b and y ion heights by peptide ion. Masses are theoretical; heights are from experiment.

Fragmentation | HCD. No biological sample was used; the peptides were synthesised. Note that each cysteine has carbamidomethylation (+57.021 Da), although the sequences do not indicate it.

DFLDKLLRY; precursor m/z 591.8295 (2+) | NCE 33
182.081	2	y1
263.103	75	b2
338.182	11	y2
346.726	10	y5^2+
376.187	12	b3
404.240	15	y6^2+
451.266	25	y3
460.782	50	y7^2+
491.214	7	b4
501.293	17	b8^2+
534.316	46	y8^2+
564.350	51	y4
619.309	1	b5
692.445	58	y5
732.393	5	b6
807.472	100	y6
845.477	2	b7
920.556	48	y7

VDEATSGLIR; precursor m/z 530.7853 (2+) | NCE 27
175.119	16	y1
215.103	81	b2
288.203	11	y2
323.698	4	y6^2+
344.145	32	b3
401.287	4	y3
415.182	14	b4
423.738	3	y8^2+
458.309	29	y4
516.230	4	b5
545.341	61	y5
646.388	100	y6
660.284	7	b7
717.425	72	y7
846.468	82	y8
961.495	56	y9

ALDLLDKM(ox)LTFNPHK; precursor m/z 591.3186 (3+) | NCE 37
147.113	36	y1
185.128	63	b2
284.172	49	y2
300.155	78	b3
381.224	100	y3
413.239	9	b4
495.267	9	y4
566.303	18	y9^2+
623.816	9	y10^2+
642.336	39	y5
680.358	19	y11^2+
736.900	7	y12^2+
743.383	54	y6
794.414	23	y13^2+
856.468	40	y7
1003.503	27	y8
1246.625	5	y10

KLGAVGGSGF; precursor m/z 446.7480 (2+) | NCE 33
166.086	100	y1
223.108	42	y2
242.186	4	b2
299.208	2	b3
310.140	5	y3
370.245	8	b4
424.183	4	y5
469.313	14	b5
523.251	3	y6
526.335	6	b6
583.356	7	b7
670.388	12	b8
727.410	19	b9

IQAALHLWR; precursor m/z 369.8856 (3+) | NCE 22
175.119	4	y1
242.150	12	b2
306.174	16	y4^2+
317.687	1	b6^2+
361.198	9	y2
362.716	12	y5^2+
384.224	1	b4
398.235	11	y6^2+
433.753	100	y7^2+
474.282	19	y3
497.783	29	y8^2+
611.341	18	y4
724.425	6	y5
795.462	6	y6

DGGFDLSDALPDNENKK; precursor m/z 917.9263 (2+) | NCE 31
147.113	12	y1
230.077	17	b3
275.208	5	y2
377.146	13	b4
389.251	8	y3
492.173	22	b5
518.293	5	y4
605.257	9	b6
632.336	15	y5
672.344	6	y12^2+
807.316	5	b8
844.416	100	y7
878.353	10	b9
957.500	15	y8
1028.537	16	y9
1143.564	14	y10
1230.596	31	y11
1343.680	9	y12
1458.707	9	y13

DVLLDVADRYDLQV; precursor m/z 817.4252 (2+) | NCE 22
118.086	2	y1
215.103	47	b2
246.145	85	y2
328.187	100	b3
359.229	22	y3
441.271	41	b4
474.256	8	y4
499.269	1	b9^2+
556.298	32	b5
637.319	7	y5
638.314	36	b11^2+
653.836	4	y11^2+
655.366	34	b6
694.856	34	b12^2+
710.378	11	y12^2+
726.403	15	b7
758.886	35	b13^2+
793.420	7	y6
841.430	3	b8
908.447	25	y7
979.484	44	y8
997.531	19	b9
1078.553	20	y9
1160.595	24	b10
1193.580	43	y10
1275.622	56	b11
1306.664	18	y11
1388.706	68	b12
1419.748	4	y12
1516.764	2	b13

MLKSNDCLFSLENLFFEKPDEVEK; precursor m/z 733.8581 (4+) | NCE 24
147.113	3	y1
245.132	7	b2
276.155	2	y2
345.168	2	b6^2+
373.227	2	b3
375.224	1	y3
422.724	2	y7^2+
425.183	14	b7^2+
481.725	16	b8^2+
504.266	3	y4
555.260	9	b9^2+
560.780	3	y9^2+
574.302	1	b5
579.630	4	y14^3+
598.776	8	b10^2+
608.640	3	y15^3+
634.314	6	y10^2+
657.663	19	y16^3+
689.329	6	b6
690.856	4	y11^2+
695.358	2	y17^3+
716.346	9	y6
719.839	2	b12^2+
747.877	17	y12^2+
748.701	1	y18^3+
812.399	42	y13^2+
844.441	3	y7
849.359	24	b7
868.941	35	y14^2+
896.767	10	y22^3+
912.457	100	y15^2+
934.462	7	y23^3+
962.443	27	b8
973.484	2	y8
985.991	74	y16^2+
1042.533	9	y17^2+
1109.512	4	b9
1120.552	3	y9
1122.548	2	y18^2+
1196.544	2	b10
1267.620	3	y10

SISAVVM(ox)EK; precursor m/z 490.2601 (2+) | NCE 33
147.113	24	y1
201.123	45	b2
276.155	10	y2
288.155	8	b3
311.167	2	y5^2+
359.193	26	b4
423.191	41	y3
458.261	24	b5
522.259	43	y4
557.329	17	b6
621.328	31	y5
692.365	15	y6
779.397	100	y7

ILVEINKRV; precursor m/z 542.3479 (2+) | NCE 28
227.175	59	b2
326.244	9	b3
379.730	15	y6^2+
402.282	3	y3
429.264	71	y7^2+
455.286	6	b4
483.808	6	b8^2+
485.806	53	y8^2+
516.325	15	y4
629.409	26	y5
758.452	68	y6
857.520	100	y7
970.604	12	y8

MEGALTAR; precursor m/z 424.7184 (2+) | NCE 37
175.119	32	y1
246.156	9	y2
261.090	13	b2
318.112	12	b3
347.204	20	y3
460.288	17	y4
531.325	10	y5
588.346	100	y6
717.389	46	y7